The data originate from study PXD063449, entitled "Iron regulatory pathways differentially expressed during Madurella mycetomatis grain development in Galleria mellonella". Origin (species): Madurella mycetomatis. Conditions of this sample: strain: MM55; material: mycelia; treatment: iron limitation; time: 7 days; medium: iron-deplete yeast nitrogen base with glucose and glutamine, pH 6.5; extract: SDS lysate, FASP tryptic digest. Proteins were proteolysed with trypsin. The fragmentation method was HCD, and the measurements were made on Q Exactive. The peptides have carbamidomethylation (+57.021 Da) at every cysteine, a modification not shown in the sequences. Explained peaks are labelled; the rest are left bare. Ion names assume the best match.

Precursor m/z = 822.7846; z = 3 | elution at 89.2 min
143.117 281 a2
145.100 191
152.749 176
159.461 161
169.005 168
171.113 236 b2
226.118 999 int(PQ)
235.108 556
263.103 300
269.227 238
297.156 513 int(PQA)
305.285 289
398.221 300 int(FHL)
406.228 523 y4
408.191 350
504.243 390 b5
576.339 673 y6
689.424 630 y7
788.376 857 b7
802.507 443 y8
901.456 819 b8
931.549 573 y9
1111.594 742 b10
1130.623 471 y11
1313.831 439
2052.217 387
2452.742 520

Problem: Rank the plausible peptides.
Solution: IGDAFFHLPLPQAQELLGISTAK (very high)

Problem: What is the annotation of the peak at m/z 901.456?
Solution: The signal at m/z 901.456 corresponds to b8, namely the first 8 residues (IGDAFFHL), charge 1+.

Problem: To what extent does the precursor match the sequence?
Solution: Since the calculated m/z is 822.7846, the error works out to +0.1 ppm.

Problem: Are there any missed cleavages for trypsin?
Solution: Zero missed sites.